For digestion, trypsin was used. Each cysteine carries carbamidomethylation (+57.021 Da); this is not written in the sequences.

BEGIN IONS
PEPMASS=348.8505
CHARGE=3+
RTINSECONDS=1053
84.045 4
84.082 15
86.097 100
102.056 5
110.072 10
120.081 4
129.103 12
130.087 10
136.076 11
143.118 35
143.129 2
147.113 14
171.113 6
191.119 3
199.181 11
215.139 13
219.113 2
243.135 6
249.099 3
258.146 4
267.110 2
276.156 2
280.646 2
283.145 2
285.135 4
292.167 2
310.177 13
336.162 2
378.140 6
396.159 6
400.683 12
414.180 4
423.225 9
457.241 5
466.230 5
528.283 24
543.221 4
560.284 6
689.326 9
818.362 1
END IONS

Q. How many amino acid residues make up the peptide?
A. A total of 8 residues.

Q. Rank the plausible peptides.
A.
1) ILEEHFEK	99%

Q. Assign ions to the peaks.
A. 147.113 = y1 | 276.156 = y2 | 423.225 = y3 | 560.284 = y4 | 280.646 = y4²⁺ | 689.326 = y5 | 818.362 = y6 | 466.230 = y7²⁺ | 129.103 = y1-H2O | 130.087 = y1-NH3 | 258.146 = y2-H2O | 336.162 = y5-H2O²⁺ | 400.683 = y6-H2O²⁺ | 199.181 = a2 | 215.139 = internal-LE-CO | 243.135 = internal-LE | 249.099 = internal-EH-H2O | 267.110 = internal-EH | 285.135 = internal-HF | 414.180 = internal-EHF | 543.221 = internal-EEHF | 84.045 = immonium E-H2O | 84.082 = immonium K-NH3 | 86.097 = immonium L/I | 102.056 = immonium E | 110.072 = immonium H | 120.081 = immonium F

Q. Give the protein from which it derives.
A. SurA protein (EC547_06535, A0AB37UYM9, Helicobacter pylori), residues 410 to 417; it is shared, with other genes numbering 37.

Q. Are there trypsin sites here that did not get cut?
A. No.